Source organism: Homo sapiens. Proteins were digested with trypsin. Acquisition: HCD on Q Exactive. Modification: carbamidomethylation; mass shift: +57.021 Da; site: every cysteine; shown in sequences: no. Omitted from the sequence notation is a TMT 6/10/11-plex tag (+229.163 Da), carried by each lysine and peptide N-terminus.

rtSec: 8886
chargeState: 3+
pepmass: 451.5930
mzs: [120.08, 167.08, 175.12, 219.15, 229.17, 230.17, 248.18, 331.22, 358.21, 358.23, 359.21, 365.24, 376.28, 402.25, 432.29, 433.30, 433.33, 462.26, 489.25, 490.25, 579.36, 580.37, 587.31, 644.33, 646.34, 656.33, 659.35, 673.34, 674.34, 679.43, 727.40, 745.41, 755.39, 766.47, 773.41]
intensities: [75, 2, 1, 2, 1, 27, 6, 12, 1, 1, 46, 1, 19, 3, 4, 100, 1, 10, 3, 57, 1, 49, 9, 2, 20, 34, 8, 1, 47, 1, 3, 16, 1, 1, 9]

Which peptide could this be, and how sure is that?
EMPSVFGK (prob. 99%)

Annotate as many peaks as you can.
433.30 is y2; 120.08 is immonium F; 490.25 is b2; 580.37 is y3; 674.34 is b4; 359.21 is b1; 656.33 is b4-H2O; 230.17 is tag ion; 646.34 is a4; 376.28 is y1; 745.41 is a5; 331.22 is a1; 462.26 is a2; 773.41 is b5; 587.31 is b3; 679.43 is y4; 766.47 is y5; 755.39 is b5-H2O

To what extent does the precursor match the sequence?
From the calculated m/z, 451.5931, an error of -0.3 ppm follows.

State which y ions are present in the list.
y1, y2, y3, y4 and y5.

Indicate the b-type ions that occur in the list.
b1, b2, b3, b4 and b5.